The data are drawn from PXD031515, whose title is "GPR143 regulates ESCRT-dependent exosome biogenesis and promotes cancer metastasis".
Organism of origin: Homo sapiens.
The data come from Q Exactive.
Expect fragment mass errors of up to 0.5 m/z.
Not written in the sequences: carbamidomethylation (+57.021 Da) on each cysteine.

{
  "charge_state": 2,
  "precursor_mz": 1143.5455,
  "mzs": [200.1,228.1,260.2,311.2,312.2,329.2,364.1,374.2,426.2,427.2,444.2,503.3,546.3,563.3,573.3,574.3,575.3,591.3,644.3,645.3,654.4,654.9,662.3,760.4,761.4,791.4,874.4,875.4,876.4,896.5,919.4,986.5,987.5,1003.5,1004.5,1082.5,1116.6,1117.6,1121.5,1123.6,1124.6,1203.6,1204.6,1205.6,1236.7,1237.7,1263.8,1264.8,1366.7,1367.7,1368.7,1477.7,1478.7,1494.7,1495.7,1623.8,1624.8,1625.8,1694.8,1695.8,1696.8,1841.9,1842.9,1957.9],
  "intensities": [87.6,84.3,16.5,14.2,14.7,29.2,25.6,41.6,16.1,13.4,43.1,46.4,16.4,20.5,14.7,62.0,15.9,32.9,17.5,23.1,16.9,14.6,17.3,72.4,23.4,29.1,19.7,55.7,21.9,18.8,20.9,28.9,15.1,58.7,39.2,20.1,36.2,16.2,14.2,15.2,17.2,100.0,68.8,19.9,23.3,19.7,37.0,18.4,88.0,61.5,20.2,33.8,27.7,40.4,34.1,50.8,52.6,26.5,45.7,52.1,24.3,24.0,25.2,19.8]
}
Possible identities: no confident match